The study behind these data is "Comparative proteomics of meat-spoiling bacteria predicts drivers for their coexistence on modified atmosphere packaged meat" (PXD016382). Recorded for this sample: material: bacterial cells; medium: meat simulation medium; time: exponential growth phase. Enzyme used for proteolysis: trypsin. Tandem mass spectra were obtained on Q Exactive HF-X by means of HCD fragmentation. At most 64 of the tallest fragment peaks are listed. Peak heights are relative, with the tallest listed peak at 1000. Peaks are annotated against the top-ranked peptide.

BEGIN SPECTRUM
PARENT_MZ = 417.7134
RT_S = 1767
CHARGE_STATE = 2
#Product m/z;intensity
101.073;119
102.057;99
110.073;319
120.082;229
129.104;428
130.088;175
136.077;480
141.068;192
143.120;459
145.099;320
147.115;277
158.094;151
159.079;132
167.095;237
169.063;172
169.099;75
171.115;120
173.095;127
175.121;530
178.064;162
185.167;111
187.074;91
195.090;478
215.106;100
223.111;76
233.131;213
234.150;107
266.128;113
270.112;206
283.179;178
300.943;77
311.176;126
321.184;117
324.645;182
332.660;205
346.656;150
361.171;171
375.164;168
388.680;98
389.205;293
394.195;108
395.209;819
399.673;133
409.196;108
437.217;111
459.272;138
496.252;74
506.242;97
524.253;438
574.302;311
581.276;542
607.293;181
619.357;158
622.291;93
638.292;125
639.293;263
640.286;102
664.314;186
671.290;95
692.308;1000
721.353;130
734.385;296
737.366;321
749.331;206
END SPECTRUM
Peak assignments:
175.12,y1
395.21,y3
524.25,y4
581.28,y5
664.31,y6
332.66,y6 2+
389.21,y7 2+
171.12,b2
311.18,b4
158.09,y1-NH3
506.24,y4-H2O
143.12,a2
283.18,a4
270.11,internal T(-h2o)GE
102.06,immonium E
136.08,immonium Y
Best match: GLT(-h2o)GEGYR [90%]
Calculated monoisotopic mass: 833.4032 Da; Error: +10.9 ppm; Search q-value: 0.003; Order not fixed by the main ion series: G6-Y7